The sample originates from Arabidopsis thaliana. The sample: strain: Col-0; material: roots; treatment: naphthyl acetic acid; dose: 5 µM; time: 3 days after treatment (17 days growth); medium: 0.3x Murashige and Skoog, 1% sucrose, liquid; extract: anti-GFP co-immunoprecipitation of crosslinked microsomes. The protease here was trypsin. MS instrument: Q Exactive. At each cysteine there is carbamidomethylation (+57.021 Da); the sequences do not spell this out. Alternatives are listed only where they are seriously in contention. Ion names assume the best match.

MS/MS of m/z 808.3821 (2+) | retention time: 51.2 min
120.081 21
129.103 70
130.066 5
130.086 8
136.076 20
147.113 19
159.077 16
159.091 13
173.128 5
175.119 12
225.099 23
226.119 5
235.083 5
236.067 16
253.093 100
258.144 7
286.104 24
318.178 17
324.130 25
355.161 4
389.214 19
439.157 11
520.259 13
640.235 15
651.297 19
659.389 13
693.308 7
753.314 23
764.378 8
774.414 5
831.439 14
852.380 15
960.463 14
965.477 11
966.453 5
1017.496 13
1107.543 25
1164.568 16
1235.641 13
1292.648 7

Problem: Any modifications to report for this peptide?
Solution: The answer is no.

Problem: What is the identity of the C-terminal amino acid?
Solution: That is lysine (K).

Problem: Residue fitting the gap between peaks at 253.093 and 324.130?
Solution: The observed gap, 71.037, agrees with the residue mass of alanine (A), 71.037.

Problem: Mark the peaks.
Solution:
147.113	y1 +K
318.178	y3 +GN
389.214	y4 +A
520.259	y5 +M
651.297	y6 +M
764.378	y7 +I
1292.648	y12
253.093	b2 +DH
324.130	b3 +A
439.157	b4 +D
640.235	b6 +SN
753.314	b7 +I
852.380	b8 +V
965.477	b9 +I
129.103	y1-H2O
130.086	y1-NH3
235.083	b2-H2O
225.099	a2

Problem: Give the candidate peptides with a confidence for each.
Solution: DHADSNIVIMMAGNK
Chance of being right: 99%
Lower-ranked matches: -

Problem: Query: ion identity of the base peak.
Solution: m/z 253.093 corresponds to b2, i.e. the first 2 residues (DH), charge 1+.

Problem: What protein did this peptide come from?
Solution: Ras-related protein RABA2b (RABA2B, Q9LNW1), residues 112 to 126; number of other genes with the same peptide: 6.